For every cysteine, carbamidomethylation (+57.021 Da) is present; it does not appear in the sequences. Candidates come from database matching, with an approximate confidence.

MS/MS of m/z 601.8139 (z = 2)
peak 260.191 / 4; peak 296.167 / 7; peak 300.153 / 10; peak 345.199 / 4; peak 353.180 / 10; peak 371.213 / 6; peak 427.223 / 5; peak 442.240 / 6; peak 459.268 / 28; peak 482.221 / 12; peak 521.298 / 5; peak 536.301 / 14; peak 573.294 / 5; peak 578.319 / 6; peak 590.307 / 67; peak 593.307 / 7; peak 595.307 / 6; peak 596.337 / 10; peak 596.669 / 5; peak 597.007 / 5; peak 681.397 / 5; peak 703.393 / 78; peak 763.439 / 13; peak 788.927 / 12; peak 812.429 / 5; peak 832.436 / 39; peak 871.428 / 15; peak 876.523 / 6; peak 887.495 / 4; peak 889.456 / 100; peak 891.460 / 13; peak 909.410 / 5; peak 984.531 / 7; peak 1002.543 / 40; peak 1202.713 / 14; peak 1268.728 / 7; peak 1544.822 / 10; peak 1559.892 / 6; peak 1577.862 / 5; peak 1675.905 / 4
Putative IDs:
  EALGELMNVAR - near certain, 99%
Matched intensity: 65% | Backbone bonds with an ion: 6 of 10 | Precursor neutral mass: 1201.613 Da | Order not shown by the fragments: E1-A2, N8-R11
Peaks accounted for:
peak 260.191 / 4 (?); peak 296.167 / 7 (?); peak 300.153 / 10 (?); peak 345.199 / 4 (?); peak 353.180 / 10 (b4-H2O); peak 371.213 / 6 (?); peak 427.223 / 5 (?); peak 442.240 / 6 (y4-NH3); peak 459.268 / 28 (y4); peak 482.221 / 12 (b5-H2O); peak 521.298 / 5 (?); peak 536.301 / 14 (?); peak 573.294 / 5 (?); peak 578.319 / 6 (?); peak 590.307 / 67 (y5); peak 593.307 / 7 (precursor-NH3++); peak 595.307 / 6 (b6-H2O); peak 596.337 / 10 (?); peak 596.669 / 5 (?); peak 597.007 / 5 (?); peak 681.397 / 5 (?); peak 703.393 / 78 (y6); peak 763.439 / 13 (?); peak 788.927 / 12 (?); peak 812.429 / 5 (?); peak 832.436 / 39 (y7); peak 871.428 / 15 (?); peak 876.523 / 6 (?); peak 887.495 / 4 (?); peak 889.456 / 100 (y8); peak 891.460 / 13 (?); peak 909.410 / 5 (?); peak 984.531 / 7 (y9-H2O); peak 1002.543 / 40 (y9); peak 1202.713 / 14 (?); peak 1268.728 / 7 (?); peak 1544.822 / 10 (?); peak 1559.892 / 6 (?); peak 1577.862 / 5 (?); peak 1675.905 / 4 (?)

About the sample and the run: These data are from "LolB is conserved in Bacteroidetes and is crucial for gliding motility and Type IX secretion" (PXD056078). Material from Flavobacterium johnsoniae was analysed. Digest: trypsin. The instrument used was timsTOF Pro.